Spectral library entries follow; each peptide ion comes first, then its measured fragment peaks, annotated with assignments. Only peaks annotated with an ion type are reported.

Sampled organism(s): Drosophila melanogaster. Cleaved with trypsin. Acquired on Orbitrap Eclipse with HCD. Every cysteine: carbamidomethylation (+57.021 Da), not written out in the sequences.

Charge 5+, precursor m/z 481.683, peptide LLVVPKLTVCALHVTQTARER
169.134 <24> (internal VP-CO) / 171.149 <367> (internal VV-CO) / 173.129 <97> (internal TV-CO) / 175.119 <110> (y1) / 185.165 <211> (internal LV-CO)
187.144 <35> (internal LT-CO) / 197.129 <37> (internal VP) / 199.144 <89> (internal VV) / 199.181 <999> (a2) / 201.123 <30> (internal TV)
213.160 <228> (internal LV) / 215.139 <58> (internal LT) / 226.155 <374> (internal PK) / 227.176 <392> (b2) / 242.186 <28> (internal KL)
296.198 <40> (internal VVP) / 325.224 <26> (internal VPK) / 326.244 <33> (b3) / 339.239 <178> (internal PKL) / 366.532 <98> (y9 3+)
404.226 <26> (y10 3+) / 431.231 <95> (y7 2+) / 440.287 <31> (internal PKLT) / 471.764 <75> (y8-H2O 2+) / 514.272 <101> (y13 3+)
539.356 <33> (internal PKLTV) / 540.781 <24> (y9-NH3 2+) / 547.955 <101> (y14 3+) / 548.289 <143> (y14 3+ 13C) / 549.295 <428> (y9 2+)
585.649 <228> (y15 3+) / 605.837 <176> (y10 2+) / 628.348 <241> (y16 3+) / 641.355 <253> (y11 2+) / 660.699 <311> (y17 3+)
693.721 <23> (y18 3+) / 712.858 <66> (y12-NH3 2+) / 721.370 <662> (y12 2+) / 762.394 <25> (y13-NH3 2+) / 762.893 <29> (y13-NH3 2+ 13C)
770.904 <383> (y13 2+) / 812.424 <26> (y14-H2O 2+) / 812.918 <74> (y14-NH3 2+) / 821.428 <733> (y14 2+) / 844.427 <53> (y7-NH3)
861.453 <56> (y7) / 868.964 <46> (y15-H2O 2+) / 869.461 <91> (y15-NH3 2+) / 877.970 <752> (y15 2+) / 933.504 <38> (y16-NH3 2+)
942.017 <119> (y16 2+) / 960.521 <31> (y8)
P(correct): 0.99